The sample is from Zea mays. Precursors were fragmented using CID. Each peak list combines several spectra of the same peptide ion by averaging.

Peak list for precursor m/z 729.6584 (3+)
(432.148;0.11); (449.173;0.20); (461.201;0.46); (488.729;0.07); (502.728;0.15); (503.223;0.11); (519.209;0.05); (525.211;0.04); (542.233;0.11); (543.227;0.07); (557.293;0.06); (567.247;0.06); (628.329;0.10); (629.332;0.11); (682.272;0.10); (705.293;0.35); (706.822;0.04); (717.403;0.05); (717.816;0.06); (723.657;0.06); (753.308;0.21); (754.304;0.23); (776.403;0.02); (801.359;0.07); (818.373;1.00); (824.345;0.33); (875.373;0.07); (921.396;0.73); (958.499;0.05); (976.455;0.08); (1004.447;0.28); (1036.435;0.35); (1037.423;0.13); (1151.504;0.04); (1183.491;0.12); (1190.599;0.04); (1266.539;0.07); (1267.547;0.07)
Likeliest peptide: EHQFYLWFDPAADFHTY (99%)
PTMs: none | Molecular formula: C107H131N23O28 | Matched intensity: 75% | Bonds covered: 10 of 16 | Residues whose order the peaks leave open: E1-F4, F14-Y17
Assignments: 818.37: b6 | 921.40: y8 | 461.20: y8^2 | 705.29: b5 | 824.35: y7 | 1004.45: b7 | 753.31: y6 | 449.17: internal WFD | 502.73: b7^2 | 1183.49: y10 | 503.22: b7^2 M+1 | 542.23: b4 | 682.27: y5 | 976.46: a7 | 1267.55: b9 M+1 | 875.37: b14-18^2 | 1266.54: b9 | 543.23: b4 M+1 | 717.82: b11^2 | 567.25: y4 | 1151.50: b8